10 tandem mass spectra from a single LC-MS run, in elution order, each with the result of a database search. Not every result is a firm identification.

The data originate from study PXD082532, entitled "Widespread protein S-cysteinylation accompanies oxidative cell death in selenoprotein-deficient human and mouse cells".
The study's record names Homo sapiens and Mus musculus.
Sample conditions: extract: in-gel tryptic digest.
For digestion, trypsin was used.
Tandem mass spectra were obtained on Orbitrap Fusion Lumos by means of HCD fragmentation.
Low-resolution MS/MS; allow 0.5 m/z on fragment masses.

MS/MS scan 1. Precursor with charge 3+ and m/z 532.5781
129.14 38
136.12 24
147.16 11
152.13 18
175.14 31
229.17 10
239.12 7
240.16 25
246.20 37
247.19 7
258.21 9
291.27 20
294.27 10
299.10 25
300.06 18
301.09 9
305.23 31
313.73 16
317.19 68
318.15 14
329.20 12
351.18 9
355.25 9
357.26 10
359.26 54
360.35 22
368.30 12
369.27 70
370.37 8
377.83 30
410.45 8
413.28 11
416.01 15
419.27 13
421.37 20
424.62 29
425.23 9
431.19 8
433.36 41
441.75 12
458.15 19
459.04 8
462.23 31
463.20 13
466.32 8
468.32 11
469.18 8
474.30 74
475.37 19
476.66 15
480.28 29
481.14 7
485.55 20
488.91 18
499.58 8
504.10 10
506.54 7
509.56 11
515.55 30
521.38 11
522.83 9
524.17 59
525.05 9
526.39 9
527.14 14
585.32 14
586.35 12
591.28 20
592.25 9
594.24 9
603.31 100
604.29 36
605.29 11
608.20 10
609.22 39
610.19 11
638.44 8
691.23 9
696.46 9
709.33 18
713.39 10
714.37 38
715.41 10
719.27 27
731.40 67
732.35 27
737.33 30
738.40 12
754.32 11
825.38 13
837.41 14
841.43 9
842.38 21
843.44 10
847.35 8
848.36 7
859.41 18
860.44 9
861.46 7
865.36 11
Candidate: (ac)-HHYEQQQEDLAR (prob. 85%)
Theoretical neutral mass: 1594.7124 Da | Precursor mass error: +0.0 ppm | Measured neutral mass: 1594.712 Da | Order taken from the database: H1-H2
What each peak is: 175.14 [y1] | 246.20 [y2] | 359.26 [y3] | 474.30 [y4] | 603.31 [y5] | 731.40 [y6] | 859.41 [y7] | 317.19 [b2] | 480.28 [b3] | 609.22 [b4] | 305.23 [b4²⁺] | 737.33 [b5] | 369.27 [b5²⁺] | 865.36 [b6] | 433.36 [b6²⁺] | 229.17 [y2-NH3] | 585.32 [y5-H2O] | 462.23 [b3-H2O] | 591.28 [b4-H2O] | 719.27 [b5-H2O] | 847.35 [b6-H2O] | 152.13 [a1] | 136.12 [Y immonium] | 463.20 [b3-H2O 13C] | 475.37 [y4 13C] | 481.14 [b3 13C] | 592.25 [b4-H2O 13C] | 604.29 [y5 13C] | 610.19 [b4 13C] | 732.35 [y6 13C] | 738.40 [b5 13C] | 860.44 [y7 13C]

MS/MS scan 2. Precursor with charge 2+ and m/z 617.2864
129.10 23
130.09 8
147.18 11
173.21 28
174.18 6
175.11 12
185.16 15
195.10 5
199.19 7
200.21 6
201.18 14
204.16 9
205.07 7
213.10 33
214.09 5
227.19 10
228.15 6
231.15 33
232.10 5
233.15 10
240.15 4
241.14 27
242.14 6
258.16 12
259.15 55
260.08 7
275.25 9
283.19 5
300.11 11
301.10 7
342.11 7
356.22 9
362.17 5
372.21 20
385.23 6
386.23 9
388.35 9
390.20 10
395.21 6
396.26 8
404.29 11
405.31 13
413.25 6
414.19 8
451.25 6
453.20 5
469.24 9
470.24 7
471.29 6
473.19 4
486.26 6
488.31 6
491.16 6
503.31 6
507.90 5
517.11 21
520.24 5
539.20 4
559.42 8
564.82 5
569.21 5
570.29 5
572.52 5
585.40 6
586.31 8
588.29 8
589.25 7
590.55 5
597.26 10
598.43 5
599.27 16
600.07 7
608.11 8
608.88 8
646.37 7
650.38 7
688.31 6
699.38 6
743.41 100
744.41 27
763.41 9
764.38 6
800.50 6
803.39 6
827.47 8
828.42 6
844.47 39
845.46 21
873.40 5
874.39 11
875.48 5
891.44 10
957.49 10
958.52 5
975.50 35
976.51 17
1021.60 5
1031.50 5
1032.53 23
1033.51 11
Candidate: (ac)-SEMTPEELQK (prob. 75%)
Measured neutral mass: 1232.558 Da
What each peak is: 147.18 [y1] | 275.25 [y2] | 388.35 [y3] | 646.37 [y5] | 743.41 [y6] | 844.47 [y7] | 975.50 [y8] | 488.31 [y8²⁺] | 259.15 [b2] | 390.20 [b3] | 491.16 [b4] | 588.29 [b5] | 129.10 [y1-H2O] | 258.16 [y2-NH3] | 827.47 [y7-NH3] | 957.49 [y8-H2O] | 241.14 [b2-H2O] | 473.19 [b4-H2O] | 570.29 [b5-H2O] | 231.15 [a2] | 362.17 [a3] | 372.21 [b3-H2O or y6²⁺] | 744.41 [y6 13C] | 845.46 [y7 13C] | 976.51 [y8 13C]

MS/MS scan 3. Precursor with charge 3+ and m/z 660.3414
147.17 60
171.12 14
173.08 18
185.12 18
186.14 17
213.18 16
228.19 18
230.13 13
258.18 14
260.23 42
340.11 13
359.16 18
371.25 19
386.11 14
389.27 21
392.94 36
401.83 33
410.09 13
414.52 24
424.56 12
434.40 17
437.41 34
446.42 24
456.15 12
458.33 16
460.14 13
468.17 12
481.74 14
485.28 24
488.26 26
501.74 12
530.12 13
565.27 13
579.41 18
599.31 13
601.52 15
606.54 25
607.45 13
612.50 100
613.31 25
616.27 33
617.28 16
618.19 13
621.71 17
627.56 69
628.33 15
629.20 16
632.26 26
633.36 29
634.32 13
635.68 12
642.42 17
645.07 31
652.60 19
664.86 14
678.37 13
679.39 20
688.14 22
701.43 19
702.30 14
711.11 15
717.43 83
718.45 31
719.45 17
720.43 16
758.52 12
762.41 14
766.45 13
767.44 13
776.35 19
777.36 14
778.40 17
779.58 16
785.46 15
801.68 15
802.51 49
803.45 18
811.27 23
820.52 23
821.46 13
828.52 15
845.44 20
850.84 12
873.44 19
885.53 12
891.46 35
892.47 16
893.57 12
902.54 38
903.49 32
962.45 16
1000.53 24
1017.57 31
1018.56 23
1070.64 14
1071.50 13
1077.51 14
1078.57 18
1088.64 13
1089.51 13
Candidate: (ac)-KSQVFSTAADGQTQVEIK (prob. 90%)
Theoretical neutral mass: 1978.0007 Da | Precursor mass error: +0.8 ppm | Measured neutral mass: 1978.002 Da | Order taken from the database: Q3-V4, F5-T7
What each peak is: 147.17 [y1] | 260.23 [y2] | 389.27 [y3] | 488.26 [y4] | 616.27 [y5] | 717.43 [y6] | 845.44 [y7] | 902.54 [y8] | 1017.57 [y9] | 1088.64 [y10] | 171.12 [b1] | 258.18 [b2] | 485.28 [b4] | 820.52 [b7] | 891.46 [b8] | 446.42 [b8²⁺] | 962.45 [b9] | 481.74 [b9²⁺] | 1077.51 [b10] | 371.25 [y3-H2O] | 599.31 [y5-NH3] | 885.53 [y8-NH3] | 873.44 [b8-H2O] | 230.13 [a2] | 632.26 [b5 or b12²⁺] | 617.28 [y5 13C] | 718.45 [y6 13C] | 821.46 [b7 13C] | 892.47 [b8 13C] | 1018.56 [y9 13C]

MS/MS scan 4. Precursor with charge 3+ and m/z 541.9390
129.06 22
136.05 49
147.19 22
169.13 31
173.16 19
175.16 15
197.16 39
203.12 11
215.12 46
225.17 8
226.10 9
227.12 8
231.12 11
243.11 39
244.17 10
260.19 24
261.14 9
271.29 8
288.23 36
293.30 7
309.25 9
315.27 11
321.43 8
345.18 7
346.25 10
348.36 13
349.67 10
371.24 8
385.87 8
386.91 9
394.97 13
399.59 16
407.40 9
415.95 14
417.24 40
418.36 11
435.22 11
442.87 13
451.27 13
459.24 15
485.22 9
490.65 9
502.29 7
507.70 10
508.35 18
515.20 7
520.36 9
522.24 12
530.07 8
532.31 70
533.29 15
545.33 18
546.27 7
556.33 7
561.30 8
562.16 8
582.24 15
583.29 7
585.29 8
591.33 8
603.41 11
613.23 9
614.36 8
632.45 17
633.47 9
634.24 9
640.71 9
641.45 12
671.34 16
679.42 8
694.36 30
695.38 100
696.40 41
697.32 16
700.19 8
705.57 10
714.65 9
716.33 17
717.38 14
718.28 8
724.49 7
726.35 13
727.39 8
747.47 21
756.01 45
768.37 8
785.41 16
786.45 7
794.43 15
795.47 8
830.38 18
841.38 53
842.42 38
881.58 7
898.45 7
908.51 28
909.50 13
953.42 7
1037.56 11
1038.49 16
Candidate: (+26)-LGFDKENVYDELR (prob. 80%)
Measured neutral mass: 1622.795 Da
What each peak is: 175.16 [y1] | 288.23 [y2] | 417.24 [y3] | 532.31 [y4] | 695.38 [y5] | 348.36 [y5²⁺] | 794.43 [y6] | 908.51 [y7] | 1037.56 [y8] | 714.65 [y11²⁺] | 197.16 [b2] | 459.24 [b4] | 830.38 [b7] | 415.95 [b7²⁺] | 515.20 [y4-NH3] | 169.13 [a2] | 716.33 [b6 or b12-H2O²⁺] | 136.05 [Y immonium] | 418.36 [y3 13C] | 533.29 [y4 13C] | 696.40 [y5 13C] | 795.47 [y6 13C] | 909.50 [y7 13C]

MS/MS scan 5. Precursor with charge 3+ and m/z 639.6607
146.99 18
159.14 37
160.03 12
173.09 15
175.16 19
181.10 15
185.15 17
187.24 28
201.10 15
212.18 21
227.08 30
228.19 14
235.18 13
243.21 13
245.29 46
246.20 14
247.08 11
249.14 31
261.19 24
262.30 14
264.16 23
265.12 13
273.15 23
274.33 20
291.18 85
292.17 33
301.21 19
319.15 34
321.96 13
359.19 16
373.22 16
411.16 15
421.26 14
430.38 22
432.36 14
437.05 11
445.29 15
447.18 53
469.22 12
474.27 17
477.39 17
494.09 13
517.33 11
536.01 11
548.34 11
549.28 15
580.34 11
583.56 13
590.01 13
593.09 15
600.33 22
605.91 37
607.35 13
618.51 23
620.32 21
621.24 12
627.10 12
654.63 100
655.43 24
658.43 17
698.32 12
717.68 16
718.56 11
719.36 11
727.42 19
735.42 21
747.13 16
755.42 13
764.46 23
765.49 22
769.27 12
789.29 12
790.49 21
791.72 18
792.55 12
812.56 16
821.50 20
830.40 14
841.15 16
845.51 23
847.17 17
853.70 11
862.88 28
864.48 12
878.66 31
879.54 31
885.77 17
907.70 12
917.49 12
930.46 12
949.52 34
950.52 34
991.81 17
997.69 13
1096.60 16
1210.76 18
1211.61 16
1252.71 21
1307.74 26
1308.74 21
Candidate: (ac)-LYQYPNFAGPHAALANK (prob. 90%)
Theoretical neutral mass: 1915.9581 Da | Precursor mass error: +1.1 ppm | Source protein: Eukaryotic translation initiation factor 2A (EIF2A, Q9BY44) | Measured neutral mass: 1915.960 Da | Order taken from the database: L1-Y2, N6-F7, P10-A13, L14-A15
What each peak is: 146.99 [y1] | 261.19 [y2] | 445.29 [y4] | 821.50 [y8] | 878.66 [y9] | 949.52 [y10] | 605.91 [y12²⁺] | 1307.74 [y13] | 654.63 [y13²⁺] | 319.15 [b2] | 447.18 [b3] | 301.21 [b2-H2O] | 291.18 [a2] | 411.16 [y8²⁺ or b6²⁺] | 1096.60 [y11 or b9] | 1308.74 [y13 13C]

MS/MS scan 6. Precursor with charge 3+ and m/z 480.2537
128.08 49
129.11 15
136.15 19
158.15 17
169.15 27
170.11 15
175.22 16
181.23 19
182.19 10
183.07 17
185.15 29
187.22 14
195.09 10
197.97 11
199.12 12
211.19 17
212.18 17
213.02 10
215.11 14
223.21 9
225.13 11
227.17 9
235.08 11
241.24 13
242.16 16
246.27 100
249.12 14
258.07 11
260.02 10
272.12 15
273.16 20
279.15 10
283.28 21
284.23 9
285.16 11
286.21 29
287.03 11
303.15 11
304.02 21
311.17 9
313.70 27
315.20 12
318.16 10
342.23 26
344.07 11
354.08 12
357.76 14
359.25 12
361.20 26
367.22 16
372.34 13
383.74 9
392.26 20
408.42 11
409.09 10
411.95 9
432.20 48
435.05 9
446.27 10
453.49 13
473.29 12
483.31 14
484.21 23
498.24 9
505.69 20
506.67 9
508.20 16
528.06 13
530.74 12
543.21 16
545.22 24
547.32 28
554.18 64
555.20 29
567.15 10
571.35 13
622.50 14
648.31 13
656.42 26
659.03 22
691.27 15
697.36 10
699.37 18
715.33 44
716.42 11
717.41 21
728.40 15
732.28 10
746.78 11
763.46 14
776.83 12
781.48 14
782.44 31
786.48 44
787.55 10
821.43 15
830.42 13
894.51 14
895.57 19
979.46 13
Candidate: (ac)-HVGM(ox)AVAGLLADAR (prob. 85%)
Theoretical neutral mass: 1437.7398 Da | Precursor mass error: -0.4 ppm | Measured neutral mass: 1437.739 Da | Order taken from the database: H1-V2, G3-M4
What each peak is: 175.22 [y1] | 246.27 [y2] | 361.20 [y3] | 432.20 [y4] | 545.22 [y5] | 715.33 [y7] | 786.48 [y8] | 279.15 [b2] | 483.31 [b4] | 554.18 [b5] | 781.48 [b8] | 894.51 [b9] | 555.20 [b5 13C] | 716.42 [y7 13C] | 787.55 [y8 13C]

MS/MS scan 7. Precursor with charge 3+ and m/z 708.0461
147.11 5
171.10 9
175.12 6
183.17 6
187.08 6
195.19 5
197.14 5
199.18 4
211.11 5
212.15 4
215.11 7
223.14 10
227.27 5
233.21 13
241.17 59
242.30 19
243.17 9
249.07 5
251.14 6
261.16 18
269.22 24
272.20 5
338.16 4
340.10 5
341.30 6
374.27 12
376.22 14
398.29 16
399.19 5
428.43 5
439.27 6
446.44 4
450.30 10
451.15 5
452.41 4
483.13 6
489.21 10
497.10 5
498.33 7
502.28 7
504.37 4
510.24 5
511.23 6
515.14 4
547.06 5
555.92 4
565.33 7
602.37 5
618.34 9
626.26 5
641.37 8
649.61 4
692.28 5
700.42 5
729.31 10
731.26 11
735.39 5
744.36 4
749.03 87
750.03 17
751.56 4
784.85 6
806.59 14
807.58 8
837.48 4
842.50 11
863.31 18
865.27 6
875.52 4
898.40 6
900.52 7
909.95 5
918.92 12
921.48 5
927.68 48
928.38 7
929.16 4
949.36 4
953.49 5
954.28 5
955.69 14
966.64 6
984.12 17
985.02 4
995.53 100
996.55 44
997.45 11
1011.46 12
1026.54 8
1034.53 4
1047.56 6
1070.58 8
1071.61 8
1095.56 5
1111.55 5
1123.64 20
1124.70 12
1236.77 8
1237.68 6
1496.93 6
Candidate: (ac)-LLEIDPYLKPYAVDFQR (prob. 85%)
Theoretical neutral mass: 2121.1146 Da | Precursor mass error: +0.9 ppm | Source protein: 1,4-alpha-glucan-branching enzyme (GBE1, Q04446) | Measured neutral mass: 2121.116 Da | Order taken from the database: A12-V13, F15-Q16
What each peak is: 175.12 [y1] | 450.30 [y3] | 565.33 [y4] | 735.39 [y6] | 898.40 [y7] | 995.53 [y8] | 498.33 [y8²⁺] | 1123.64 [y9] | 1236.77 [y10] | 700.42 [y11²⁺] | 1496.93 [y12] | 749.03 [y12²⁺] | 806.59 [y13²⁺] | 863.31 [y14²⁺] | 927.68 [y15²⁺] | 984.12 [y16²⁺] | 269.22 [b2] | 398.29 [b3] | 489.21 [y8-H2O²⁺] | 241.17 [a2] | 399.19 [b3 13C] | 996.55 [y8 13C] | 1124.70 [y9 13C] | 1237.68 [y10 13C]

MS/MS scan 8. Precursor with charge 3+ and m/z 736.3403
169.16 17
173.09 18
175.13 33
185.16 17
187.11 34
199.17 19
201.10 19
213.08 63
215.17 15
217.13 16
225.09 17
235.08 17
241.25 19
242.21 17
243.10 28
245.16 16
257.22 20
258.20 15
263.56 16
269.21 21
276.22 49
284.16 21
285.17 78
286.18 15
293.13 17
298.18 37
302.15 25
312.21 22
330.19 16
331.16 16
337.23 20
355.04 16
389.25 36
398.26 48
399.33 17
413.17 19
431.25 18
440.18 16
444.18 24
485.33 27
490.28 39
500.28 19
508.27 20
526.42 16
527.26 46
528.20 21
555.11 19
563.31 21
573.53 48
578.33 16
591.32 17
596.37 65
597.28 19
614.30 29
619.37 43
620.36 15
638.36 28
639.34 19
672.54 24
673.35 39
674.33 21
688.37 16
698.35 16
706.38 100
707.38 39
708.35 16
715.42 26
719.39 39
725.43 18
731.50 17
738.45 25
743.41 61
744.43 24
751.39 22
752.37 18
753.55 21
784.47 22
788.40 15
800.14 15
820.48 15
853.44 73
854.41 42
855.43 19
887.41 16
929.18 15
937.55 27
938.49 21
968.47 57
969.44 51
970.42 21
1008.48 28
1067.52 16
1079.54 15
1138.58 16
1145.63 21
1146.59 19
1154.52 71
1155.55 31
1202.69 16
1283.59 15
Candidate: (ac)-IEIESFYEGEDFSETLTR (prob. 85%)
Theoretical neutral mass: 2205.9954 Da | Precursor mass error: +1.7 ppm | Source protein: Endoplasmic reticulum chaperone BiP (HSPA5, P11021) | Measured neutral mass: 2205.999 Da | Order taken from the database: I1-E2, F6-Y7, G9-E10
What each peak is: 175.13 [y1] | 276.22 [y2] | 389.25 [y3] | 490.28 [y4] | 619.37 [y5] | 706.38 [y6] | 853.44 [y7] | 968.47 [y8] | 1154.52 [y10] | 1283.59 [y11] | 285.17 [b2] | 398.26 [b3] | 527.26 [b4] | 614.30 [b5] | 751.39 [b12²⁺] | 688.37 [y6-H2O] | 743.41 [b6-H2O] | 257.22 [a2] | 399.33 [b3 13C] | 528.20 [b4 13C] | 707.38 [y6 13C] | 744.43 [b6-H2O 13C] | 854.41 [y7 13C] | 1155.55 [y10 13C]

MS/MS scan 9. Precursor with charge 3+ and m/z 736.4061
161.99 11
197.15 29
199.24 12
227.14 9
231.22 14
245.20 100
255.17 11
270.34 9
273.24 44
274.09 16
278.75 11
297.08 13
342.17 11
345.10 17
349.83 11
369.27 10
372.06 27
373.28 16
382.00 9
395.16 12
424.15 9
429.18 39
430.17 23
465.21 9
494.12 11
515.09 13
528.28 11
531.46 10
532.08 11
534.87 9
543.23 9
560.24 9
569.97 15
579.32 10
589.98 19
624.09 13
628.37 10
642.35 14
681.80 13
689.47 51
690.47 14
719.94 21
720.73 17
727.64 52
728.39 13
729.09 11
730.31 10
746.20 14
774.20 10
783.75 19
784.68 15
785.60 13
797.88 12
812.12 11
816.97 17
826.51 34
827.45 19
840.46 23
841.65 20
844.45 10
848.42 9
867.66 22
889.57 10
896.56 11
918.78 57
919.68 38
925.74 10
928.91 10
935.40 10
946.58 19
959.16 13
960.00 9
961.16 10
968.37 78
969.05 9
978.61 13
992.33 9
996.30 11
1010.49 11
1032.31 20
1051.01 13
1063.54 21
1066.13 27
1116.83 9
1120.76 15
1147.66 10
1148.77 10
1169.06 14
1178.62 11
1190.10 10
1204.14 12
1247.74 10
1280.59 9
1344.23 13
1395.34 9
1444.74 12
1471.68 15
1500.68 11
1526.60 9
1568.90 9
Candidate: (ac)-VMVGVIILYDHVHPVGAFAK (prob. 90%)
Theoretical neutral mass: 2206.1973 Da | Precursor mass error: -0.4 ppm | Measured neutral mass: 2206.196 Da | Order taken from the database: V1-M2, Y9-D10, P14-K20
What each peak is: 689.47 [y7] | 826.51 [y8] | 925.74 [y9] | 532.08 [y10²⁺] | 727.64 [y13²⁺] | 840.46 [y15²⁺] | 918.78 [y17²⁺] | 968.37 [y18²⁺] | 273.24 [b2] | 372.06 [b3] | 429.18 [b4] | 528.28 [b5] | 867.66 [b8] | 255.17 [b2-H2O] | 245.20 [a2] | 690.47 [y7 13C] | 827.45 [y8 13C]

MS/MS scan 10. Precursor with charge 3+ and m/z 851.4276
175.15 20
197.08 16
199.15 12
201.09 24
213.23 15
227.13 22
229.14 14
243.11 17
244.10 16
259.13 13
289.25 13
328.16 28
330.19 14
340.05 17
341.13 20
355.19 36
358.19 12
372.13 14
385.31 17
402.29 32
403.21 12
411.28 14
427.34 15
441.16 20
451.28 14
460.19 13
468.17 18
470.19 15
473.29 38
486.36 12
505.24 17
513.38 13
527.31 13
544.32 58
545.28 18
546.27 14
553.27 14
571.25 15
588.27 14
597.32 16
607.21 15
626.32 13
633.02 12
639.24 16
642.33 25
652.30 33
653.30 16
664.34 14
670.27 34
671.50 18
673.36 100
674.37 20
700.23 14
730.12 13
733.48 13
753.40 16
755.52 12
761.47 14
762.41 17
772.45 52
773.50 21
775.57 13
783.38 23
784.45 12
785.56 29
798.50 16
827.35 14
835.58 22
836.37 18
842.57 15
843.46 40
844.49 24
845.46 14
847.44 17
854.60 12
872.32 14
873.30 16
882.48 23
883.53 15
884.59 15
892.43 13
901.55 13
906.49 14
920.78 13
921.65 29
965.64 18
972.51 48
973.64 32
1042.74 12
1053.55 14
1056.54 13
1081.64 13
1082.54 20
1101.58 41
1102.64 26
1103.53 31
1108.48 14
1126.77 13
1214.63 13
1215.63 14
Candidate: EC(nem)GVGVIVTPEQIEEAVEAAINR via the M+1 peak (prob. 98%)
Theoretical neutral mass: 2550.2636 Da | Source protein: Glutamine--tRNA ligase (QARS1, P47897) | Measured neutral mass: 2551.261 Da (M+1 peak) | Order taken from the database: E1-C2, G3-G5, T9-Q12
What each peak is: 175.15 [y1] | 289.25 [y2] | 402.29 [y3] | 473.29 [y4] | 544.32 [y5] | 673.36 [y6] | 772.45 [y7] | 843.46 [y8] | 972.51 [y9] | 1101.58 [y10] | 1214.63 [y11] | 835.58 [y15²⁺] | 358.19 [b2] | 571.25 [b5] | 670.27 [b6] | 783.38 [b7] | 882.48 [b8] | 527.31 [y5-NH3] | 652.30 [b6-H2O] | 642.33 [a6] | 545.28 [y5 13C] | 653.30 [b6-H2O 13C] | 674.37 [y6 13C] | 773.50 [y7 13C] | 784.45 [b7 13C] | 844.49 [y8 13C] | 883.53 [b8 13C] | 973.64 [y9 13C] | 1102.64 [y10 13C]